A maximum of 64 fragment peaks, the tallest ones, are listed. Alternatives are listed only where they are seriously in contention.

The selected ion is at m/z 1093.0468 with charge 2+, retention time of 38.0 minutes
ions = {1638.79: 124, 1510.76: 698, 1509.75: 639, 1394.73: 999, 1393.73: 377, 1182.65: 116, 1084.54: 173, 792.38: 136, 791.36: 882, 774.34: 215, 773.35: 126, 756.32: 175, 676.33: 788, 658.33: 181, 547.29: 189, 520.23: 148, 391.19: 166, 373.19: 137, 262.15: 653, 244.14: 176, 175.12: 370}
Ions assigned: 175.12 -> y1+; 262.15 -> y2+; 391.19 -> y3+; 547.29 -> y4+; 676.33 -> y5+; 791.36 -> y6+; 1182.65 -> b10+; 1394.73 -> b12+; 1509.75 -> b13+; 1638.79 -> b14+; 244.14 -> y2-H2O+; 373.19 -> y3-H2O+; 658.33 -> y5-H2O+; 773.35 -> y6-H2O+; 774.34 -> y6-NH3+; 1084.54 -> precursor-NH3++; 1510.76 -> b13+ 13C
Hits:
1) LEENQILVSRPDDERESR [strong, 90%]
Molecular formula: C89H149N29O35 | Monoisotopic mass: 2184.0771 Da | Error: +0.9 ppm | Bond coverage: 7 of 17 | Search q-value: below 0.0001 | Residues whose order the peaks leave open: L1-R10, P11-D12

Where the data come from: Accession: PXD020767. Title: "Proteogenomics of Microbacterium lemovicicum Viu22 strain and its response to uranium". The sample was prepared from Microbacterium sp. LEw-1055. The protease here was trypsin. Acquisition instrument: Q Exactive HF.